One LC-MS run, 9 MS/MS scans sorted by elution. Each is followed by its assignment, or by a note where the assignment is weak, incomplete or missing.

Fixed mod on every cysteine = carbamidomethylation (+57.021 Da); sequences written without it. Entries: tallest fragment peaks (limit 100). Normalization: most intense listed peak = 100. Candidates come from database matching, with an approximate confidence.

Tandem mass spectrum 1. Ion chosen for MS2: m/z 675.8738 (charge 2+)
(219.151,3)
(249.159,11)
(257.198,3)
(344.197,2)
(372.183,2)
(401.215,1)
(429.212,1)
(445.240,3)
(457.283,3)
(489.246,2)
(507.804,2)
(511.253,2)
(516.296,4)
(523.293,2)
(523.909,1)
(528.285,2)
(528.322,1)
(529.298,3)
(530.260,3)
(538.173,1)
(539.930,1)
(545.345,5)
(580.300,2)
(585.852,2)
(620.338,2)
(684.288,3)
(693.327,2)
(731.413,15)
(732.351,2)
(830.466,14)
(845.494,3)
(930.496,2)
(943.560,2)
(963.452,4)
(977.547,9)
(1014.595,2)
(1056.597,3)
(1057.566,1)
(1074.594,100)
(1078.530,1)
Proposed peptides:
1. IYPFVGENGVKK (0.90)
Source protein: LPS-assembly protein LptD central domain-containing protein (SAMN05444388_10256, A0A1M5IDV9) | Protein positions: 462-473 | Order taken from the database: I1-Y2, G6-E7, N8-K12
What each peak is: 249.159 (a2), 257.198 (y2-H2O), 344.197 (PFV internal), 528.322 (y5-NH3), 529.298 (y10-NH3 2+), 530.260 (PFVGE internal), 545.345 (y5), 620.338 (b5), 731.413 (y7), 830.466 (y8), 977.547 (y9), 1056.597 (y10-H2O), 1057.566 (y10-NH3), 1074.594 (y10)

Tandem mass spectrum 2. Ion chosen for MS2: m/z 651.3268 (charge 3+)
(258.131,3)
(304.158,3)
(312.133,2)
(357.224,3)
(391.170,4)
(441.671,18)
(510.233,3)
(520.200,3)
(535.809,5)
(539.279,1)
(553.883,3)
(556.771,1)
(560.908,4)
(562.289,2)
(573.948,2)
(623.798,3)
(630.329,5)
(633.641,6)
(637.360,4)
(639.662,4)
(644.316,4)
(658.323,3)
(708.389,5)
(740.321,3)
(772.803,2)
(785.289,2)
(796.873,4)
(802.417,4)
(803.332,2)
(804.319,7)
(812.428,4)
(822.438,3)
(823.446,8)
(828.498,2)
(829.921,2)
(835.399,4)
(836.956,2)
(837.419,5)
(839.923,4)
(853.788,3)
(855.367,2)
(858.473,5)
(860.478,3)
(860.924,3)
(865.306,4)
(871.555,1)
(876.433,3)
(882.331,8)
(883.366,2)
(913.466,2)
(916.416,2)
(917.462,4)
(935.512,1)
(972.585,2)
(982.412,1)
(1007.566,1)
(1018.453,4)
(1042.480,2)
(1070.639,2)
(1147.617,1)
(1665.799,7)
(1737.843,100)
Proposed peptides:
1. TIAEDKM[Oxidation]PDLNAFTIEK (0.90)
Source protein: Large ribosomal subunit protein uL11 (rplK, A5FIK2) | Protein positions: 107-123 | Order taken from the database: T1-I2, A3-M7, P8-D9, F13-K17
What each peak is: 556.771 (b10-H2O 2+), 637.360 (y5), 658.323 (b12 2+), 708.389 (y6), 822.438 (y7), 829.921 (b15-H2O 2+), 860.924 (y15-NH3 2+), 917.462 (y16-NH3 2+), 935.512 (y8), 1147.617 (y10), 1737.843 (y15)

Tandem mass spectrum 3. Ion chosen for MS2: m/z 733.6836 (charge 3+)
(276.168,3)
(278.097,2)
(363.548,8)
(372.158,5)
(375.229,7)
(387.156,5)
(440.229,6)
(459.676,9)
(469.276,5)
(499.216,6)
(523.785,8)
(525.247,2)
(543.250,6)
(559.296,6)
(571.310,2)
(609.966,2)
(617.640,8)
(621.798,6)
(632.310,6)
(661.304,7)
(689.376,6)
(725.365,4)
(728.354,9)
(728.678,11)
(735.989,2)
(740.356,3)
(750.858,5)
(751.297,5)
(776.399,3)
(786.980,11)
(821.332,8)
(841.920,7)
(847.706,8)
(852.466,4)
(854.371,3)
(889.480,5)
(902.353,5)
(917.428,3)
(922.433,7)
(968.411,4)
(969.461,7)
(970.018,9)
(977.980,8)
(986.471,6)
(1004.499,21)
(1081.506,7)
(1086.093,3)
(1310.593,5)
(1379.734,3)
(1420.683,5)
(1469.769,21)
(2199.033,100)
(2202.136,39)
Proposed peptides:
1. GGDKGQDYFNLDLYHTIDK (0.99)
Source protein: Translocation and assembly module TamB C-terminal domain-containing protein (SAMN05444388_10262, A0A1M5IEC4) | Protein positions: 722-740 | Order taken from the database: G1-Q6, D7-Y8, Y14-T16, D18-K19
What each peak is: 375.229 (y3), 525.247 (b6-H2O), 543.250 (b6), 559.296 (y9 2+), 776.399 (y6), 821.332 (b8), 889.480 (y7), 968.411 (b9), 969.461 (b17 2+), 1004.499 (y8), 2199.033 (precursor)

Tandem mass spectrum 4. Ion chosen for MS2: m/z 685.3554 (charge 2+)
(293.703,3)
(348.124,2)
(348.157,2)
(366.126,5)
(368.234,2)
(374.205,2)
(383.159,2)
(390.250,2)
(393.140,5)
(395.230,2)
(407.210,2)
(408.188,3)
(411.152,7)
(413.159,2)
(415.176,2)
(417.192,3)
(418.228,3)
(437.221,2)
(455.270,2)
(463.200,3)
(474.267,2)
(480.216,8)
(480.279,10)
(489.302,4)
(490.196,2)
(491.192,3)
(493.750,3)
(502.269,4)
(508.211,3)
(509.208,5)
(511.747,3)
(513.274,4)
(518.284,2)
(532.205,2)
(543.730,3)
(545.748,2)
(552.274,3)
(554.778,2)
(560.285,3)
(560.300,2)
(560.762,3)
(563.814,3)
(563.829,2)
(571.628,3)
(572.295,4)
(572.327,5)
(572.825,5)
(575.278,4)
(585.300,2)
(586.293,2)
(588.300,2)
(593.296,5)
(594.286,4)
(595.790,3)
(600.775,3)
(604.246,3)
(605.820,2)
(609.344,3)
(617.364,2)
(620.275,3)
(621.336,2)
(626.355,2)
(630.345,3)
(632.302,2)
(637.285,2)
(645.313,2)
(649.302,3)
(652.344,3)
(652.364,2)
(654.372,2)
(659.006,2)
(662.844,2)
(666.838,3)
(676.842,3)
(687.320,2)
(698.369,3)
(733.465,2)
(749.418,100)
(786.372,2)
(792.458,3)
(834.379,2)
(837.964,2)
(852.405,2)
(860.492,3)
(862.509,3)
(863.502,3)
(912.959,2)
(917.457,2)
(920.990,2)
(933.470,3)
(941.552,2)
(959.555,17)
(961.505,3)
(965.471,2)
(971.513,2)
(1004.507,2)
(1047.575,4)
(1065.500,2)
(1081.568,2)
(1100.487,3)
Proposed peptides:
1. [Gln->pyro-Glu]-QDPSPLPYLQTK (0.99)
Order taken from the database: Q1-D2, P3-S4, L9-K12
What each peak is: 374.205 (LPY internal), 393.140 (b4-H2O), 395.230 (PSPL internal), 411.152 (b4), 480.279 (y8 2+), 489.302 (y4), 490.196 (b5-H2O), 502.269 (PYLQ internal), 508.211 (b5), 563.814 (y10-NH3 2+), 572.327 (y10 2+), 572.825 (y10 2+ isotope), 621.336 (y11-NH3 2+), 652.364 (y5), 676.842 (precursor-NH3 2+), 749.418 (y6), 862.509 (y7), 941.552 (y8-H2O), 959.555 (y8)

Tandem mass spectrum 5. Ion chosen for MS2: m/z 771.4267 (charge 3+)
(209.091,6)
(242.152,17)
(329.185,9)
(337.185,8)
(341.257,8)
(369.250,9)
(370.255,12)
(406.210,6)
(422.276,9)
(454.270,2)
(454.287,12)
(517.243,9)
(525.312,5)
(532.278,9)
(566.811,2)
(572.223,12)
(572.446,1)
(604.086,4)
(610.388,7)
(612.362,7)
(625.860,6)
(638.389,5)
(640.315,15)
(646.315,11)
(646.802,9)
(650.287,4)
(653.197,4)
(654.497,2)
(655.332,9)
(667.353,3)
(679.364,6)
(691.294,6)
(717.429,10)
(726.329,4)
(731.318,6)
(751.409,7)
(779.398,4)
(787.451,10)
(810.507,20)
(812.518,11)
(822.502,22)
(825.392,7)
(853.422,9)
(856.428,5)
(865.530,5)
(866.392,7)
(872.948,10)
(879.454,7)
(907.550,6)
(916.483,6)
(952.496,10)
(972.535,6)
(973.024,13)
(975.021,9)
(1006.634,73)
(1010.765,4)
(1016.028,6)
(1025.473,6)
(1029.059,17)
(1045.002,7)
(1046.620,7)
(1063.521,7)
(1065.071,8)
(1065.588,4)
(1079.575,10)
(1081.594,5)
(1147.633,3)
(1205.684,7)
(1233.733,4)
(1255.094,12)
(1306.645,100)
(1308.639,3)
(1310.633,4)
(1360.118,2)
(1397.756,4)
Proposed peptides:
1. ALAILAKEPVPEQVNVAYGAMK (0.90)
Source protein: Allosteric NADP-dependent malic enzyme (SAMN05444388_101263, A0A1M5G5Q8) | Protein positions: 349-370 | Order taken from the database: A1-A3, L5-E8, P11-Q13, A17-Y18, G19-K22
What each peak is: 329.185 (AKE internal), 341.257 (a4), 369.250 (b4), 406.210 (y4), 454.287 (b9 2+), 640.315 (y6), 787.451 (b15 2+), 810.507 (b8), 853.422 (y8), 907.550 (b9), 952.496 (y9), 972.535 (y18 2+), 1006.634 (b10), 1029.059 (y19 2+), 1063.521 (y10-NH3), 1306.645 (y12)

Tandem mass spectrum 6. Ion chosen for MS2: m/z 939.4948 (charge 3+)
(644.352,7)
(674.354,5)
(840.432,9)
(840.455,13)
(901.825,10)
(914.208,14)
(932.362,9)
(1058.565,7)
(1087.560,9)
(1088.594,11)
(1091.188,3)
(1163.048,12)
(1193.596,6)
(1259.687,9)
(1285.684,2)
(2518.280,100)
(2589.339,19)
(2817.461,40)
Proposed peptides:
1. NIAPTFGGINLEDIKAPESFEIERR (0.60)
What each peak is: 644.352 (b6), 1058.565 (y18 2+), 2518.280 (y22), 2589.339 (y23)

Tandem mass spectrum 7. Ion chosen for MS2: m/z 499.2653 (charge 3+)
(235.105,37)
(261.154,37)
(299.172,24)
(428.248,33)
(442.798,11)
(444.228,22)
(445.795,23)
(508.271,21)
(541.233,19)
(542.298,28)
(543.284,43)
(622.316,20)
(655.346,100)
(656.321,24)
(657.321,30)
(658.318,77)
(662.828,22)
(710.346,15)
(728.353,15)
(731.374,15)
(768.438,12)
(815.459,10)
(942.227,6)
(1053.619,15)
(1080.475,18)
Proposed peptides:
1. GLDKGADALFDVFK (0.90)
Source protein: TPM domain-containing protein (SAMN05444388_113104, A0A1M5UDL9) | Protein positions: 159-172 | Order taken from the database: G1-A6, D11-K14
What each peak is: 508.271 (y4), 542.298 (b6), 655.346 (y5), 657.321 (b7), 710.346 (b8-H2O), 728.353 (b8), 768.438 (y6)

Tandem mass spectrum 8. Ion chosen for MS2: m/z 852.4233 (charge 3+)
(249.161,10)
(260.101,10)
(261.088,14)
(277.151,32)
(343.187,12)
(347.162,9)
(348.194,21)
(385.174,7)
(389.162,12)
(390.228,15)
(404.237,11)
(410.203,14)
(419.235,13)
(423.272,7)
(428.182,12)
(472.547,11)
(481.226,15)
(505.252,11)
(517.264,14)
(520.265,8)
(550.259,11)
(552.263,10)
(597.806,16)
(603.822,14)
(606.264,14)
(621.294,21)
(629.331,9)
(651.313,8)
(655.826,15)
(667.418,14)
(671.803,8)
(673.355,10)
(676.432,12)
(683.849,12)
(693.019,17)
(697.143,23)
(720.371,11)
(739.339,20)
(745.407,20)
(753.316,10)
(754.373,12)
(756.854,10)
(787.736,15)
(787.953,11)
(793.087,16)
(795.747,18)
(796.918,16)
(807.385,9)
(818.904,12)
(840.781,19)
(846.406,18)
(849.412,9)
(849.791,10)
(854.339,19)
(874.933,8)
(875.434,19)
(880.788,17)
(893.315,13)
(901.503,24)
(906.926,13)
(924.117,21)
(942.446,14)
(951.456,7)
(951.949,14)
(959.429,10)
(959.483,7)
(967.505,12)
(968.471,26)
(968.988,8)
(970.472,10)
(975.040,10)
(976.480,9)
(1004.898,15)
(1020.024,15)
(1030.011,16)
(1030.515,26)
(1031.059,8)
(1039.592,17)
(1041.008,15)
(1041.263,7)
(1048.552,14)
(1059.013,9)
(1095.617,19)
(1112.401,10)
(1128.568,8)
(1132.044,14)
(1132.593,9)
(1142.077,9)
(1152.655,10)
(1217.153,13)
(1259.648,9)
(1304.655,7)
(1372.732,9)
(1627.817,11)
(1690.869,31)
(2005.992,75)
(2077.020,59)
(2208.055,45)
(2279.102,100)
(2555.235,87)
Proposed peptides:
1. YLAMAAWLDRNGYANTASYLYK (0.90)
Source protein: Ferritin (SAMN05444388_109126, A0A1M5S586) | Protein positions: 33-54 | Order taken from the database: Y1-L2, A6-W7, L8-Y13, N15-A17, S18-K22
What each peak is: 249.161 (a2), 277.151 (b2), 348.194 (b3), 550.259 (b5), 673.355 (y5), 754.373 (b13-H2O 2+), 807.385 (b7), 846.406 (precursor-H2O 3+), 874.933 (y15 2+), 942.446 (y8-NH3), 959.483 (y8), 1030.011 (y18-H2O 2+), 1030.515 (y9), 2005.992 (y17), 2077.020 (y18), 2208.055 (y19), 2279.102 (y20), 2555.235 (precursor)

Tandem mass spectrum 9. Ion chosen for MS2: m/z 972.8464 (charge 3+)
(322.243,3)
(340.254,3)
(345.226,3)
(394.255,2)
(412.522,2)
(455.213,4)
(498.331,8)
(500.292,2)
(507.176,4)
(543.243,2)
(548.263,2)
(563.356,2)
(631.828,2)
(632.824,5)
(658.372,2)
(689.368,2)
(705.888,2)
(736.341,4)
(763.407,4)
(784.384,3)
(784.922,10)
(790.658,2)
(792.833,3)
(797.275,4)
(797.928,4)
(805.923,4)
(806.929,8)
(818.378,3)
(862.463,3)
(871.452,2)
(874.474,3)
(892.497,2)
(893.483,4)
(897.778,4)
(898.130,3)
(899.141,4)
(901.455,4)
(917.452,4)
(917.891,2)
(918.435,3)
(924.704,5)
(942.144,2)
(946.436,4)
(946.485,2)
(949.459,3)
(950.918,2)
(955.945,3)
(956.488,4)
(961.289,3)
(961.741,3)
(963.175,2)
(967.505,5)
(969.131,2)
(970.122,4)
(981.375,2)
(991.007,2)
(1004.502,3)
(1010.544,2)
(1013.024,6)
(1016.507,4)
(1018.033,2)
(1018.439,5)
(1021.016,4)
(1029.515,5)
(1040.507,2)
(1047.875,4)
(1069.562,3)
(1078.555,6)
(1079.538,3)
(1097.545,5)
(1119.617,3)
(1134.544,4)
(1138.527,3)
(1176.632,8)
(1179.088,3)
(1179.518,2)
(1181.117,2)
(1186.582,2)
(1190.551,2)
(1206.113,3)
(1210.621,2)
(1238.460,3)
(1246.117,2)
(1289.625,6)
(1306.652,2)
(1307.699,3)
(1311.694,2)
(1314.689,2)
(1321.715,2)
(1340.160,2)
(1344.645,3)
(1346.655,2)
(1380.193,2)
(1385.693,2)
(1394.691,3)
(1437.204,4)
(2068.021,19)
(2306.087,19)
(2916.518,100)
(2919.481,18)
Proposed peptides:
1. LLLSAINNWEQKNSEGNLEEAGLFVK (0.90)
Source protein: Large ribosomal subunit protein uL22 (rplV, A5FMZ5) | Protein positions: 67-92 | Order taken from the database: S4-A5, N7-W9, E10-K12, N13-E15, E19-A21, L23-V25
What each peak is: 322.243 (b3-H2O), 340.254 (b3), 498.331 (b5), 563.356 (y5), 705.888 (b12 2+), 797.928 (b14-NH3 2+), 874.474 (y8-H2O), 946.485 (y17 2+), 956.488 (b17 2+), 1004.502 (b18-NH3 2+), 1013.024 (b18 2+), 1119.617 (y10), 1176.632 (y11), 1206.113 (b22 2+), 1385.693 (b25 2+), 2306.087 (y20), 2916.518 (precursor)

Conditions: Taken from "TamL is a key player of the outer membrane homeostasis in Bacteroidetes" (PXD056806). Sample from Flavobacterium johnsoniae. Digestion enzyme: trypsin. The instrument used was timsTOF Pro.